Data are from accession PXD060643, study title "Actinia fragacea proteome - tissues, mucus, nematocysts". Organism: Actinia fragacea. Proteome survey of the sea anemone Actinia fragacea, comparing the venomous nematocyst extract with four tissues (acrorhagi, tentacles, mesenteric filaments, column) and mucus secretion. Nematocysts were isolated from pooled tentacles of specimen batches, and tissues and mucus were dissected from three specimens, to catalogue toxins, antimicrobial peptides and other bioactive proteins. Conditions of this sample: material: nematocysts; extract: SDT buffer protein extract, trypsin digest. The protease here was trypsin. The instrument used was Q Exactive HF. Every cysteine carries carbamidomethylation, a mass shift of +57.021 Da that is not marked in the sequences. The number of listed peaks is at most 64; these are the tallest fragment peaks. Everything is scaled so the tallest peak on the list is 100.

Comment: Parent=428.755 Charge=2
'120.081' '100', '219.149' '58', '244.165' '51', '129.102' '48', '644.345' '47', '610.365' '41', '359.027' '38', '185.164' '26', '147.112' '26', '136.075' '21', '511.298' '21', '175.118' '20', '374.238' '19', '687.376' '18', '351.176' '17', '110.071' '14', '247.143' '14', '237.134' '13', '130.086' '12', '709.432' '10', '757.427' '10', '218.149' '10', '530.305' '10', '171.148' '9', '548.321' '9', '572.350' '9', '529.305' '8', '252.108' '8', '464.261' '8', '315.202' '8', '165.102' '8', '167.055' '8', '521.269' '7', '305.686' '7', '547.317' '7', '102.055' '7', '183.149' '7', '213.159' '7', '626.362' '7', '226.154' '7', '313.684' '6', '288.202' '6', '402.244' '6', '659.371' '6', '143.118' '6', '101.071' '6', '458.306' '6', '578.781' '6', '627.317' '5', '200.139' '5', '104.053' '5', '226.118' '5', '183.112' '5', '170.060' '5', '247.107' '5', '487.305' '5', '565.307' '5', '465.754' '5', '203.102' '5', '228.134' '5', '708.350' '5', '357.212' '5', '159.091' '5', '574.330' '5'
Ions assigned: y1 +K at 147.112; y3 +NL at 374.238; y4 +H at 511.298; y5 +V at 610.365; y5^2 at 305.686; y6 +V at 709.432; b2 +FV at 247.143; y1-18 at 129.102; y1-17 at 130.086; y3-17 at 357.212; a2 at 219.149; internal VHN at 351.176; internal VHNL at 464.261; imm(H) at 110.071; imm(F) at 120.081
Proposed peptides:
  FVVHNLK	very high
PTMs: none
Protein: 60S ribosomal protein L32 (LOC116296352, A0A6P8HXZ4)
Location: 75-81